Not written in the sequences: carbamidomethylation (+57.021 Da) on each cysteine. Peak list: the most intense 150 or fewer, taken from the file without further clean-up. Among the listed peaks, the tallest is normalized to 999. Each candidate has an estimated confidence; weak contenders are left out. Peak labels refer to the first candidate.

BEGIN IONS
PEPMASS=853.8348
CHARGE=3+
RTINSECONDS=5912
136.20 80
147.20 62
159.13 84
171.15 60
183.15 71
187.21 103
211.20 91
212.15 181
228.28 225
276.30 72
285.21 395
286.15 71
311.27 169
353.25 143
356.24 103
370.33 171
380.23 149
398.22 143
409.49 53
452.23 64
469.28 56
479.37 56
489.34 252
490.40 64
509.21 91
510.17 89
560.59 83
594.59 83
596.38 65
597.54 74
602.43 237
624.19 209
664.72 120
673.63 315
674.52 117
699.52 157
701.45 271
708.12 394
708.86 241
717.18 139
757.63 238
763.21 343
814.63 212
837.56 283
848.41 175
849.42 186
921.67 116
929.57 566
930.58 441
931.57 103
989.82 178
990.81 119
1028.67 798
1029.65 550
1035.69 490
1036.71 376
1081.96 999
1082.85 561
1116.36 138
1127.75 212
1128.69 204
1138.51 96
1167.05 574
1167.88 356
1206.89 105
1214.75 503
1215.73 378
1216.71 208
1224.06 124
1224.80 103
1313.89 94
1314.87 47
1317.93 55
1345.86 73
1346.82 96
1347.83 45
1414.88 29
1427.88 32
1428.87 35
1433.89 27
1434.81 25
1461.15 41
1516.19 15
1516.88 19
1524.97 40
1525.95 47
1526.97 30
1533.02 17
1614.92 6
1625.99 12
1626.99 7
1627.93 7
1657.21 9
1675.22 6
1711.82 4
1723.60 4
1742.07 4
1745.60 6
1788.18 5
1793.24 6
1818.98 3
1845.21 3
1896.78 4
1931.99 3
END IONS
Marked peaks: y1 (147.20); y2 (276.30); y4 (489.34); y5 (602.43); y6 (701.45); y7 (814.63); y8 (929.57); y9 (1028.67); y10 (1127.75); y11 (1214.75); y12 (1313.89); y13 (1427.88); y14 (1524.97); y14 2+ (763.21); y15 (1625.99); y18 2+ (989.82); y20 2+ (1081.96); y21 2+ (1138.51); y22 2+ (1167.05); y23 2+ (1224.06); b2 (228.28); b3 (285.21); b4 (398.22); b5 (469.28); b8 (837.56); b10 (1035.69); b12 2+ (624.19); b13 (1345.86); b13 2+ (673.63); b14 2+ (717.18); b2-NH3 (211.20); b4-H2O (380.23); b5-NH3 (452.23); b13-H2O 2+ (664.72); b14-H2O (1414.88); b14-H2O 2+ (708.12); b15-H2O 2+ (757.63); y4 isotope (490.40); y9 isotope (1029.65); b10 isotope (1036.71); y11 isotope (1215.73); y12 isotope (1314.87); y13 isotope (1428.87); y14 isotope (1525.95); y15 isotope (1626.99)
Best match: LNGIALRVPTPNVSVVDLVINVEK (confidence 0.99)
Elemental formula: C115H199N31O34; Matched intensity: 65%; Precursor neutral mass: 2558.483 Da

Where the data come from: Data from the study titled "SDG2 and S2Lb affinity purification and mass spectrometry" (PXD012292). In terms of species, the sample is from Arabidopsis thaliana. Sample details: material: seedlings; time: 10 days old. Enzyme: trypsin. MS used: Orbitrap Fusion. Fragment tolerance: 0.5 m/z.